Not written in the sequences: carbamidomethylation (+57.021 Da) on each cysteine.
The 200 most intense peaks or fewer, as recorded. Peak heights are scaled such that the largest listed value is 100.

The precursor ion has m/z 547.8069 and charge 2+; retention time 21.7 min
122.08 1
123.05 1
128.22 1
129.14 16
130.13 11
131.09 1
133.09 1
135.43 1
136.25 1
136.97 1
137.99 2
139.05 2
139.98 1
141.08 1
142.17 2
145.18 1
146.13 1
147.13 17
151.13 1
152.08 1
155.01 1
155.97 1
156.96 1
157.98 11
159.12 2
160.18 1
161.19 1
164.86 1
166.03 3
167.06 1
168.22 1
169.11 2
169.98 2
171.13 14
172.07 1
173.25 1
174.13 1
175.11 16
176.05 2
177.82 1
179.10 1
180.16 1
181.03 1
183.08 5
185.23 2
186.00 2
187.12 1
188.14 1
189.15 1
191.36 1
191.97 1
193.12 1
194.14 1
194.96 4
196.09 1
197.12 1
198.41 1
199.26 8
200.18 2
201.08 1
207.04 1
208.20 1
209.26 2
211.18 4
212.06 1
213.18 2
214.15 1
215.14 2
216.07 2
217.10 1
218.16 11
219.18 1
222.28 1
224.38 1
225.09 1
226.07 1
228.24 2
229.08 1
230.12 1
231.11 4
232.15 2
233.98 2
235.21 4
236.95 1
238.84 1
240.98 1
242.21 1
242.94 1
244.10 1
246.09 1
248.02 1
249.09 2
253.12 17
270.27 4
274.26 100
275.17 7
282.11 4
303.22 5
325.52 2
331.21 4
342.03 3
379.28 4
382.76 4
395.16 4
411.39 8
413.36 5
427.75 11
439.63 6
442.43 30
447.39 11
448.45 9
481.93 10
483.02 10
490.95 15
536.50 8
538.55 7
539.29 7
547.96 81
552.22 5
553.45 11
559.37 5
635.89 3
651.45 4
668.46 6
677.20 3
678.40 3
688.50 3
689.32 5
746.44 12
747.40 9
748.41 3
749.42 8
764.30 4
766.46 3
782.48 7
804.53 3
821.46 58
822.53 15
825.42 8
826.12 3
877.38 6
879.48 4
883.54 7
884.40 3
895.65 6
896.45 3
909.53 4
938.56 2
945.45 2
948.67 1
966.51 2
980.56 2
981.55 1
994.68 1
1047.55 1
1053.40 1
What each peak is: 175.11 is y1 +R; 274.26 is y2 +V; 559.37 is y5 +GID; 825.42 is y7 +HE; 270.27 is b2 +LR; 821.46 is b7; 253.12 is b2-NH3; 689.32 is b6-NH3; 379.28 is a3; 678.40 is a6; 822.53 is b7 13C
Call: LRHEGIDVR
Certainty: very high
Mods: none; Calculated monoisotopic mass: 1093.5992 Da; Error: +0.0 ppm; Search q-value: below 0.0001; Protein match: L-erythrulose 1-kinase (lerK, A0R758); Protein's organism: Mycolicibacterium smegmatis

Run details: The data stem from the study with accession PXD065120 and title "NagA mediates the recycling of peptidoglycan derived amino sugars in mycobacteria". organism=Mycolicibacterium smegmatis. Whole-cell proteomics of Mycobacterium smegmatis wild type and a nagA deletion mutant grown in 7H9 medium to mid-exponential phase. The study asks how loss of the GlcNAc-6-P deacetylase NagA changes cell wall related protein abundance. The protease here was trypsin. Mass spectrometer used: Orbitrap Fusion. Fragment masses are of low resolution, good to about 0.5 m/z.